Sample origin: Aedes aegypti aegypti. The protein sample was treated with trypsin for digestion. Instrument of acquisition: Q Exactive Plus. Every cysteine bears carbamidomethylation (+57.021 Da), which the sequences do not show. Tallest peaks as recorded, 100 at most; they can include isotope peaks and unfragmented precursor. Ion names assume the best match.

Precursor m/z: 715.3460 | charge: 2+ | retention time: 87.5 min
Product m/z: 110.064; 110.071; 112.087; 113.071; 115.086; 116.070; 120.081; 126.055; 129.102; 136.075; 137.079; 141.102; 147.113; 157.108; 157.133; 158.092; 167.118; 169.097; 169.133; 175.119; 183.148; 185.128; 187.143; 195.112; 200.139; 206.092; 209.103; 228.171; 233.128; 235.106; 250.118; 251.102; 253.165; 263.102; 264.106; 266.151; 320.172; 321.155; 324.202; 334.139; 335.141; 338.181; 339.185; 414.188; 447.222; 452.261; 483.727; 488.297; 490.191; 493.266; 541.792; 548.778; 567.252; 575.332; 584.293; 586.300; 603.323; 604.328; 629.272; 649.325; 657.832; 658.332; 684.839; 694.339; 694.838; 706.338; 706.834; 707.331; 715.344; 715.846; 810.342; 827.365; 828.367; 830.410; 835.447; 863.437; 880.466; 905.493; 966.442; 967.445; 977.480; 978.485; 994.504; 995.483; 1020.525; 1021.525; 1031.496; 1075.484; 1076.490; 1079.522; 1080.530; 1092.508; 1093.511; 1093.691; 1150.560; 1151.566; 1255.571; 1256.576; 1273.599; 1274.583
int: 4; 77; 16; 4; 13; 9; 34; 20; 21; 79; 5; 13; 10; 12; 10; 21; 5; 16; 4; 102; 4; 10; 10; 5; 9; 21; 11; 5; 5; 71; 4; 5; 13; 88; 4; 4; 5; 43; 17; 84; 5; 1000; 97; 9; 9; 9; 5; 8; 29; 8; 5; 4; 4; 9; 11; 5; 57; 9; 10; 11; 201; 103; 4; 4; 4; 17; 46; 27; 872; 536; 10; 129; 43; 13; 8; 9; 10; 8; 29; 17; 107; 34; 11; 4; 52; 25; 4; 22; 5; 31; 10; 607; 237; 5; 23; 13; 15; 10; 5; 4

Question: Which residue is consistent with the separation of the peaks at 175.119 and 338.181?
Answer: The gap amounts to 163.062; the matching residue is tyrosine (Y) at residue mass 163.063.

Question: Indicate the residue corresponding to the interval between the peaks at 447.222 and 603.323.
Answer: gap=156.101; residue=arginine (R); residue mass=156.101

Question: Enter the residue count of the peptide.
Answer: Its length is 11 residues.

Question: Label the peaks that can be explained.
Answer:
ion	m/z
immonium R-NH3	112.087
immonium F	120.081
immonium Y	136.075
immonium Y M+1	137.079
y1-H2O	157.108
AL-CO internal	157.133
y1-NH3	158.092
y1	175.119
AL internal	185.128
a2	235.106
b2	263.102
b2 M+1	264.106
y2-H2O	320.172
y2-NH3	321.155
b3	334.139
b3 M+1	335.141
y2	338.181
y2 M+1	339.185
y6^2	414.188
b4	447.222
y7-NH3^2	483.727
FALR internal	488.297
PYND internal	490.191
y8^2	548.778
y4	567.252
a5	575.332
y9^2	584.293
b5-NH3	586.300
b5	603.323
b5 M+1	604.328
y10^2	657.832
y10^2 M+1	658.332
parent-H2O^2	706.338
parent-NH3^2	706.834
parent-NH3^2 M+1	707.331
parent^2	715.344
parent^2 M+1	715.846
y6-NH3	810.342
y6	827.365
y6 M+1	828.367
a7	835.447
b7	863.437
y7-NH3	966.442
y7-NH3 M+1	967.445
b8	977.480
b8 M+1	978.485
b9-NH3	1075.484
b9-NH3 M+1	1076.490
y8-NH3	1079.522
y8-NH3 M+1	1080.530
b9	1092.508
b9 M+1	1093.511
y9-NH3	1150.560
y9-NH3 M+1	1151.566
b10	1255.571
b10 M+1	1256.576

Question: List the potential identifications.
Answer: DFALRPYNDYR [confident]